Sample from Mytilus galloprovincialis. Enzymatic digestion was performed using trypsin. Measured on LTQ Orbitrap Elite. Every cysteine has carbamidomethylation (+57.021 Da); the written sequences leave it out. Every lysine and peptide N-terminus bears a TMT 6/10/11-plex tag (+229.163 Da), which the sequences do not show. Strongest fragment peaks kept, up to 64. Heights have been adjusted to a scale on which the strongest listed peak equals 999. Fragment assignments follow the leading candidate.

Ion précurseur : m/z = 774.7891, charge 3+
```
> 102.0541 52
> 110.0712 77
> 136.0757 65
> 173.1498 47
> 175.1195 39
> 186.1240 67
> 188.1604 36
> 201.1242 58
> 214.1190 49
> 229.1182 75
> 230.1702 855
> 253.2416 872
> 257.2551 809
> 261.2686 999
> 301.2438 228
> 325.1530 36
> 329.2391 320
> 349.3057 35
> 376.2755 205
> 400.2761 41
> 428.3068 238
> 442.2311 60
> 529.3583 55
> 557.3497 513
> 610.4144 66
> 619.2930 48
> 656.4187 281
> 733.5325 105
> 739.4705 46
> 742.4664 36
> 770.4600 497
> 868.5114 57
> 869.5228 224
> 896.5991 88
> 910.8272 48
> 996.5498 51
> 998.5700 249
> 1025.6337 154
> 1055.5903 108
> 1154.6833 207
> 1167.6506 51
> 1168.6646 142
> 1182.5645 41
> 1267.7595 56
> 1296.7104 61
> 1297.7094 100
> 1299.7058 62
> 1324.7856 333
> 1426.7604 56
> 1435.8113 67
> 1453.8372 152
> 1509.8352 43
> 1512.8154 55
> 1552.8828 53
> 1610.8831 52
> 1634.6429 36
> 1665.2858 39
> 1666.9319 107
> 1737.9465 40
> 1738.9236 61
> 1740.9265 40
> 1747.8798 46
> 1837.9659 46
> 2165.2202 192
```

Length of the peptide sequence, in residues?
Its length is 14 residues.

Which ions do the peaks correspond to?
immonium E (102.0541); immonium Y (136.0757); internal-VN-CO (186.1240); internal-VE-CO (201.1242); internal-VN (214.1190); internal-VE (229.1182); tag ion (230.1702); a1 (301.2438); b1 (329.2391); y1 (376.2755); b2 (428.3068); internal-VEVN (442.2311); a3 (529.3583); b3 (557.3497); b4 (656.4187); y2 (733.5325); a5 (742.4664); b5 (770.4600); b6 (869.5228); y3 (896.5991); b7 (998.5700); y4 (1025.6337); b8 (1055.5903); y5 (1154.6833); b9 (1168.6646); y6 (1267.7595); b10 (1297.7094); y7 (1324.7856); b11 (1426.7604); y8-H2O (1435.8113); y8 (1453.8372); y9 (1552.8828); y10 (1666.9319)

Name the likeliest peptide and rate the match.
VVEVNVEGLEEYKK
Confidence: 0.99

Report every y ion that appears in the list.
y1, y2, y3, y4, y5, y6, y7, y8, y9 and y10.

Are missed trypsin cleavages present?
The count is 1, after K13.